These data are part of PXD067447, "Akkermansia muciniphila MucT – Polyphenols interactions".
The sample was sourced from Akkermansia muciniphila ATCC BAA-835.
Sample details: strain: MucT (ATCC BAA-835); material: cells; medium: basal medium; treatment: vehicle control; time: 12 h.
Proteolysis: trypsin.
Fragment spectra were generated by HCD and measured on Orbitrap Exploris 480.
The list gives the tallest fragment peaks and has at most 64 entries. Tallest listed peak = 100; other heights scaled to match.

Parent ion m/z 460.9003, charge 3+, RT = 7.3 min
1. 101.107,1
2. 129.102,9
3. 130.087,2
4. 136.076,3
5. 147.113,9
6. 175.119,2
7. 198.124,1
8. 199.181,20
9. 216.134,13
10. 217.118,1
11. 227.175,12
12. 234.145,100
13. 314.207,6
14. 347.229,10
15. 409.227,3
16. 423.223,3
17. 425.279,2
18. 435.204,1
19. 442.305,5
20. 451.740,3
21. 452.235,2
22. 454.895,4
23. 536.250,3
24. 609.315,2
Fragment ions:
* 175.119 = y1 +R
* 435.204 = y3 +ME
* 536.250 = y4 +T
* 609.315 = y9^2
* 423.223 = b6^2
* 454.895 = precursor-H2O^3
* 101.107 = Imm-K
* 136.076 = Imm-Y
Match: YYRKPHTMER
Match confidence: fairly confident, 90%
Mods: none
Elemental formula: C61H93N19O16S
Theoretical neutral mass: 1379.6768 Da
Cleavages seen: 4 of 9
Source protein: Type I restriction enzyme endonuclease subunit (Amuc_1913, B2UNL0)
Organism: Akkermansia muciniphila
Neutral mass: 1379.679 Da